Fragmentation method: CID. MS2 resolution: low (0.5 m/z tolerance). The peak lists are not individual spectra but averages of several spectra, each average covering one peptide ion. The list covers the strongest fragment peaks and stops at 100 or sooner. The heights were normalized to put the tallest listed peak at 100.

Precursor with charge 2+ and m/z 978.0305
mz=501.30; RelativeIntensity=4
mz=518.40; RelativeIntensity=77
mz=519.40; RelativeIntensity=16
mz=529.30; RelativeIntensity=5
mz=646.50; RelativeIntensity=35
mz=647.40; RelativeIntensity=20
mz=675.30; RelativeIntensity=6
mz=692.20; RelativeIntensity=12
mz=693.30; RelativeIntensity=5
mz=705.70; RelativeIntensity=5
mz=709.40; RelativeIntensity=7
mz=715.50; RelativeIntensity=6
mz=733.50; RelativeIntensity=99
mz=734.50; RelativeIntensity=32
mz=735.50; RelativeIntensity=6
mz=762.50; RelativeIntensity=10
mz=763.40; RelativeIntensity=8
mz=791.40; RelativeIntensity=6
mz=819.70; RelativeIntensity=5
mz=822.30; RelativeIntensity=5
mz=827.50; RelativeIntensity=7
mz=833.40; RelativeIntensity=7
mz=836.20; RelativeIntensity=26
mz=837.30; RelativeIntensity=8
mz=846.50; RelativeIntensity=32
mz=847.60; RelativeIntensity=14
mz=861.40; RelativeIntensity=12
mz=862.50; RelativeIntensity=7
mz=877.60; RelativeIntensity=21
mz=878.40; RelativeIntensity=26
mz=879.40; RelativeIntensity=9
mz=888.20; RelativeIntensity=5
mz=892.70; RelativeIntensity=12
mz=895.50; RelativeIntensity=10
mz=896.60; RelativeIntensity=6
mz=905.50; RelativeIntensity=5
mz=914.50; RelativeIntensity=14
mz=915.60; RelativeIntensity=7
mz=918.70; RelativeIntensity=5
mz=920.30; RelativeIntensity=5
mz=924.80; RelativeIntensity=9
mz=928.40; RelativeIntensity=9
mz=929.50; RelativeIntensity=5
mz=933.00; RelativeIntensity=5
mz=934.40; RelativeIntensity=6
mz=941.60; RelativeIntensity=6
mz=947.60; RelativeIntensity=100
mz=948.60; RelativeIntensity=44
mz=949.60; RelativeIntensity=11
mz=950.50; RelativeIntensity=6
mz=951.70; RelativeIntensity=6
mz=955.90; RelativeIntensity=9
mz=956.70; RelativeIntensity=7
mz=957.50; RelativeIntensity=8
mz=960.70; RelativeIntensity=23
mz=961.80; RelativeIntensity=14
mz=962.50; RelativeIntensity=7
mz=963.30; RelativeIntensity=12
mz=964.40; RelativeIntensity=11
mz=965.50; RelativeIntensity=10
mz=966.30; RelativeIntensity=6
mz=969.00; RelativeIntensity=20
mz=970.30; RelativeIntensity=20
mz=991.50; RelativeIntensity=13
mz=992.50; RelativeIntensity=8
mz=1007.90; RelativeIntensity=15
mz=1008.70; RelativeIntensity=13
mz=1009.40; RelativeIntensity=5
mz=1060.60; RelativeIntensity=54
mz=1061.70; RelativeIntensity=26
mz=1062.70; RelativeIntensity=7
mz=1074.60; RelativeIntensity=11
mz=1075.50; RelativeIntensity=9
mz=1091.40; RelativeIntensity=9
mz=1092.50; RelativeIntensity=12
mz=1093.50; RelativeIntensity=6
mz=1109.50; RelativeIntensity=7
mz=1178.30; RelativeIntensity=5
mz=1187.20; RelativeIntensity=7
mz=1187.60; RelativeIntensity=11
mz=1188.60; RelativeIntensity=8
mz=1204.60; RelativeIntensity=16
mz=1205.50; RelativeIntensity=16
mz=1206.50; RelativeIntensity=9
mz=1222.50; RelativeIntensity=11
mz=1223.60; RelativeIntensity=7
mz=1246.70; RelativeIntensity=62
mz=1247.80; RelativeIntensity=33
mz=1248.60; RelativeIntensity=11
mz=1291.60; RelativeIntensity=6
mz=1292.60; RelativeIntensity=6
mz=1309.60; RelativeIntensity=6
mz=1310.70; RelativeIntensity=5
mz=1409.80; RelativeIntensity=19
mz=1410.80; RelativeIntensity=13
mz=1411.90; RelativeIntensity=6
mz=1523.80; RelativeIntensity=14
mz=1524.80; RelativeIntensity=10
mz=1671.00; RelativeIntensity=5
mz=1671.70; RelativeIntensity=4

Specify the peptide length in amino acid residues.
Residue count: 16.

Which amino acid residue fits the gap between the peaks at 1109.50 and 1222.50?
Taking the difference yields 113.00, in agreement with leucine or isoleucine (L/I), residue mass 113.08.

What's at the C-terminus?
That is arginine (R).

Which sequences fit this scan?
GNIFNYWITISKPVFR (confident, 99%)

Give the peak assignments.
501.30  y4-NH3+
518.40  y4+
519.40  y4+ 13C
529.30  b5-NH3+
646.50  y5+
647.40  y5+ 13C
709.40  b6+
715.50  y6-H2O+
733.50  y6+
734.50  y6+ 13C
762.50  y12++
836.20  y13++
846.50  y7+
847.60  y7+ 13C
878.40  b7-NH3+
879.40  b7-NH3+ 13C
892.70  y14++
895.50  b7+
896.60  b7+ 13C
947.60  y8+
948.60  y8+ 13C
969.00  parent-H2O++
991.50  b8-NH3+
992.50  b8-NH3+ 13C
1060.60  y9+
1061.70  y9+ 13C
1092.50  b9-NH3+
1093.50  b9-NH3+ 13C
1109.50  b9+
1204.60  b10-H2O+
1222.50  b10+
1223.60  b10+ 13C
1246.70  y10+
1247.80  y10+ 13C
1291.60  b11-H2O+
1292.60  b11-NH3+
1309.60  b11+
1310.70  b11+ 13C
1409.80  y11+
1410.80  y11+ 13C
1523.80  y12+
1524.80  y12+ 13C
1671.00  y13+

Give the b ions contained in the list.
b6, b7, b9, b10 and b11.

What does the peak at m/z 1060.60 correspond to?
The peak at m/z 1060.60 is y9+: the last 9 residues (ITISKPVFR), charge 1+.